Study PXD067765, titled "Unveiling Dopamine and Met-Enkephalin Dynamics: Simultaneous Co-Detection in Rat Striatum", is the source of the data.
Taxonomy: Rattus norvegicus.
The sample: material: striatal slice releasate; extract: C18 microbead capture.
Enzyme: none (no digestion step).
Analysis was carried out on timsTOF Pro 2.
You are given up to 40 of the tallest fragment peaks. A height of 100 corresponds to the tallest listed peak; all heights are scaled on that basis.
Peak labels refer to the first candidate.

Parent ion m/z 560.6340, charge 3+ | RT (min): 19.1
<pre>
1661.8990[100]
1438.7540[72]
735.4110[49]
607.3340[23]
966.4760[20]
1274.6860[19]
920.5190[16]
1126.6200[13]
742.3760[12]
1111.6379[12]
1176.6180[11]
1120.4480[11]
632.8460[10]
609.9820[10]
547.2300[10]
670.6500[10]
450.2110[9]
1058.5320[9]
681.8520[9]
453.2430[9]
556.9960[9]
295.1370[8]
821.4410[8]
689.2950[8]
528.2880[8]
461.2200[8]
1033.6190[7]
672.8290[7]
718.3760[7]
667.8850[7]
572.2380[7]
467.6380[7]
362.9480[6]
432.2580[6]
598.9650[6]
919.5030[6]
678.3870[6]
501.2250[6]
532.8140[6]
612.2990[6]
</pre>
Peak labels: 432.2580 -> y8 2+, 501.2250 -> b4-NH3, 528.2880 -> b10-H2O 2+, 607.3340 -> y5, 678.3870 -> y6, 718.3760 -> y7-NH3, 735.4110 -> y7, 742.3760 -> b6-H2O, 920.5190 -> y9, 1033.6190 -> y10, 1274.6860 -> y12-NH3, 1438.7540 -> y13
Possible sequences:
* QLFEELGKGAFSVVR: confident, 99%
Chemical formula: C77H122N20O22 | Theoretical neutral mass: 1678.9043 Da | Mass error: -14.3 ppm | Matched intensity: 40% | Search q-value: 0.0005 | Order not shown by the fragments: Q1-L2, F3-E5, F11-R15